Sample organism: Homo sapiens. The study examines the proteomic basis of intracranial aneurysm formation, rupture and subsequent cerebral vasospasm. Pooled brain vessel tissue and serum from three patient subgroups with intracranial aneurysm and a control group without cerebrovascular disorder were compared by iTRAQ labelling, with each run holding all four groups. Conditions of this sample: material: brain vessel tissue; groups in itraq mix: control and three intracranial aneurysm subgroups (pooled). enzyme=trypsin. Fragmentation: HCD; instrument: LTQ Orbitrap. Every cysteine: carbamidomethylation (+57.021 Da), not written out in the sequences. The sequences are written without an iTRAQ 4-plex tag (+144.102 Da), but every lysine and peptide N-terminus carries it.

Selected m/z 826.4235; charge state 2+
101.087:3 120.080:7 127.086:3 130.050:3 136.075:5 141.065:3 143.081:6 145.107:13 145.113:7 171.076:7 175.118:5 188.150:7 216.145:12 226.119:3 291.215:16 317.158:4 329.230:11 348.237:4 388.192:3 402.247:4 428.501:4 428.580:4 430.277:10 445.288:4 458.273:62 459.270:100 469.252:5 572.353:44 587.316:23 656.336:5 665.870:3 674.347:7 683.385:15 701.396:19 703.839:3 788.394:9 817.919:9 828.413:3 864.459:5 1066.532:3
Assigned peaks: 291.215 (y1 +K); 348.237 (y2 +G); 459.270 (y3 +E[-18.0106]); 572.353 (y4 +L); 701.396 (y5 +E); 864.459 (y6 +Y); 216.145 (b1 +A); 329.230 (b2 +L); 458.273 (b3 +E); 587.316 (b4 +E); 674.347 (b5 +S); 788.394 (b6 +N); 683.385 (y5-H2O); 656.336 (b5-H2O); 188.150 (a1); 430.277 (a3); 817.919 (parent-NH3^2+); 136.075 (Imm-Y)
Putative peptide: ALEESNYELE[-18.0106]GK, probability 0.90
Theoretical neutral mass: 1650.8345 Da | Precursor error: -1.2 ppm | Bond coverage: 11 of 11 | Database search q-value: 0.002